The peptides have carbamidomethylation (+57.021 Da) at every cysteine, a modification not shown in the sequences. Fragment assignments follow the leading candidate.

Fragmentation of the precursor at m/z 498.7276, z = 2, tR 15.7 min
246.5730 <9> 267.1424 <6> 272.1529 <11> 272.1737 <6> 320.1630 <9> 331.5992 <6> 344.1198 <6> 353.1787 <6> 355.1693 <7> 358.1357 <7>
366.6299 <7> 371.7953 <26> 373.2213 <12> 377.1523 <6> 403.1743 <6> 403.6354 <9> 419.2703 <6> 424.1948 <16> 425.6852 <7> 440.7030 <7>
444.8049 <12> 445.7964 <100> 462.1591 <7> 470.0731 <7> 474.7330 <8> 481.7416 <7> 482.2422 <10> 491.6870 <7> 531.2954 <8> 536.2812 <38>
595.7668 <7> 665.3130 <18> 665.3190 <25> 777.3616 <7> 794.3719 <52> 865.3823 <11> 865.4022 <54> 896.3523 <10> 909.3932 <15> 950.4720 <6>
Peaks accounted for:
| m/z | ion |
|---|---|
| 272.1737 | y2 |
| 373.2213 | y3 |
| 424.1948 | y7-H2O^2 |
| 536.2812 | y4 |
| 665.3190 | y5 |
| 794.3719 | y6 |
| 865.4022 | y7 |
Best candidate: MAEEYTPR 99%
Modified residues: none | Share of listed intensity explained: 35% | Backbone bonds with an ion: 6 of 7 | Organism: Caulobacter vibrioides | Observed mass: 995.441 Da | Peptide ends: one end was not made by the enzyme

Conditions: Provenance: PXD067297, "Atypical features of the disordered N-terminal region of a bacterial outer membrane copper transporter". The origin of the sample is Caulobacter vibrioides NA1000. Sample conditions: strain: NA1000; medium: PYE. The protease used was trypsin. The experiment used timsTOF Pro as its mass spectrometer.